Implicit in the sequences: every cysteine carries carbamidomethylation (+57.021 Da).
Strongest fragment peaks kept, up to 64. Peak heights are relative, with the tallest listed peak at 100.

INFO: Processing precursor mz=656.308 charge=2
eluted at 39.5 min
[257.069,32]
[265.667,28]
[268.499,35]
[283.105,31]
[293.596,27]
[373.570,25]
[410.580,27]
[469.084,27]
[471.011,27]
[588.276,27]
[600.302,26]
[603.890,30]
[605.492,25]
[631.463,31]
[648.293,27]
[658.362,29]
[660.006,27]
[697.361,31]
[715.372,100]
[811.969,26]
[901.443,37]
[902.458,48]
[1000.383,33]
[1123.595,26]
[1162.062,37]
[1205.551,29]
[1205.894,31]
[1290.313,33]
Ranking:
1. [Gln->pyro-Glu]-QNGQWGPEERK | 90%
Modified residues: cyclisation to pyroglutamate on the N-terminus
Chemical formula: C56H82N18O19
Matched intensity: 25%
Order not shown by the fragments: Q1-G3, P7-K11
Interpreted peaks: y(6) 715.372, y(7) 901.443, y(6)-H2O 697.361, b(3) 283.105, y(5) 658.362

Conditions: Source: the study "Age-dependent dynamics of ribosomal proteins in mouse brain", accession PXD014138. In terms of species, the sample is from Mus musculus. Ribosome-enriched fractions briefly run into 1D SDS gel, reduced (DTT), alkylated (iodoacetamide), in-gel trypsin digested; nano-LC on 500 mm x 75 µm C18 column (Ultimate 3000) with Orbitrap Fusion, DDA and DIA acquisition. Experimental condition: strain: CD-1 IGS. The proteins underwent trypsin digestion. Spectra from Orbitrap Fusion.